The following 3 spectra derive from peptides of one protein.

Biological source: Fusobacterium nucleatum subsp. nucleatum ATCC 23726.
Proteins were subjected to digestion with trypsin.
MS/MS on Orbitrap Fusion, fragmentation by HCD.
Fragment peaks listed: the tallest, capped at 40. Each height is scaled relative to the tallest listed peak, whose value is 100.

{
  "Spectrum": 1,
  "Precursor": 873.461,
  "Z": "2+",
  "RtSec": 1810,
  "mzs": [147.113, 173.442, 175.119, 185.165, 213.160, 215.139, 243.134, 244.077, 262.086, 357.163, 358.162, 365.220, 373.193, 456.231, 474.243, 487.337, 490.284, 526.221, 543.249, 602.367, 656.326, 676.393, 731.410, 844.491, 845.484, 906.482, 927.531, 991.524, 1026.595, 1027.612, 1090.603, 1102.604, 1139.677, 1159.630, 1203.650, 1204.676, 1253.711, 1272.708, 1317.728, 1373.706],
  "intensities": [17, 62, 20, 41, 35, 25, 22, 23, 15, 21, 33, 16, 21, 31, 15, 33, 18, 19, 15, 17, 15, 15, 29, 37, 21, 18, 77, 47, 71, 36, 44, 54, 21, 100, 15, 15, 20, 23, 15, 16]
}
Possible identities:
- LEDANLVM(ox)IEDLAKR: very high, 99%
Peak identities:
y1+: 175.119
y4+: 487.337
y5+: 602.367
y6+: 731.410
y7+: 844.491
y8+: 991.524
y9+: 1090.603
y11+: 1317.728
b2+: 243.134
b3+: 358.162
b5+: 543.249
b6+: 656.326
y8-CH4SO+: 927.531
y9-CH4SO+: 1026.595
y10-CH4SO+: 1139.677
b5-NH3+: 526.221
a2+: 215.139
internal-NLVM(ox): 474.243

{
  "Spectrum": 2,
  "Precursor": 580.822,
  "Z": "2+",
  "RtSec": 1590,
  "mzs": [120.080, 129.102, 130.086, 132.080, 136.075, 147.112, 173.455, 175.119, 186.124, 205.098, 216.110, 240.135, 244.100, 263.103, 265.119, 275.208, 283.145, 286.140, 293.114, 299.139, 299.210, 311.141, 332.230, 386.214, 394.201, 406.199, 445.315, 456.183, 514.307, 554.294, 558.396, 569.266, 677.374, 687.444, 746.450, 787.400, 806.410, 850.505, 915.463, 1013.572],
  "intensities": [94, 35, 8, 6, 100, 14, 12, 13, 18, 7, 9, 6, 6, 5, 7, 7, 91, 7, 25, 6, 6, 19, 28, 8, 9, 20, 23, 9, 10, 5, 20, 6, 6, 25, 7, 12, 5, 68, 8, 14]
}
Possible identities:
- FYYEIIGKK: very high, 99%
Peak identities:
y1+: 147.112
y2+: 275.208
y3+: 332.230
y4+: 445.315
y5+: 558.396
y6+: 687.444
y7+: 850.505
y8+: 1013.572
b2+: 311.141
y1-H2O+: 129.102
y1-NH3+: 130.086
a2+: 283.145
internal-GK: 186.124
internal-YE-CO: 265.119
internal-YE: 293.114
internal-IGK: 299.210
internal-YEI: 406.199
internal-YYEI: 569.266
imm. F: 120.080
imm. Y: 136.075

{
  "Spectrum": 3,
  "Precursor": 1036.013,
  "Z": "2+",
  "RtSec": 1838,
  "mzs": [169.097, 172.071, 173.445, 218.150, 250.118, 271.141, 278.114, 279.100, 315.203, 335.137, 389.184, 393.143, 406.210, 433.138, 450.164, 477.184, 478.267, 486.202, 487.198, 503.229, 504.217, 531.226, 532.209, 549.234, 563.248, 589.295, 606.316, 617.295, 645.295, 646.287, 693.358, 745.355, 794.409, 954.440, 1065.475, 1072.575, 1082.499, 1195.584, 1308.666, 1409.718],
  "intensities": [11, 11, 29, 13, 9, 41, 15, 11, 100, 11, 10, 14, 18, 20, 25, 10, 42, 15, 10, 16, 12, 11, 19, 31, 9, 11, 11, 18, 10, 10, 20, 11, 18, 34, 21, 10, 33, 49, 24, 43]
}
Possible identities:
- VGNYDITLLQC(cam)TSQYPAK: very high, 99%
Peak identities:
y2+: 218.150
y3+: 315.203
y4+: 478.267
y6+: 693.358
y7+: 794.409
y8+: 954.440
y9+: 1082.499
y10+: 1195.584
y11+: 1308.666
y12+: 1409.718
b3+: 271.141
b5+: 549.234
y5-NH3+: 589.295
y9-NH3+: 1065.475
b5-H2O+: 531.226
b5-NH3+: 532.209
b6-NH3+: 645.295
b7-H2O+: 745.355
internal-PA: 169.097
internal-GN: 172.071
internal-NY-CO: 250.118
internal-NY: 278.114
internal-YD: 279.100
internal-GNY: 335.137
internal-QYP: 389.184
internal-NYD: 393.143
internal-GNYD: 450.164
internal-LQC(cam)T: 503.229

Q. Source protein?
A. Pseudaminic acid synthase (pseI, D5RFF8).

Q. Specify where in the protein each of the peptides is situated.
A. VGNYDITLLQCTSQYPAK (329-346), LEDANLVMIEDLAKR (347-361), FYYEIIGKK (478-486).

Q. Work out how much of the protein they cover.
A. Covered residues: 42/508 (8%).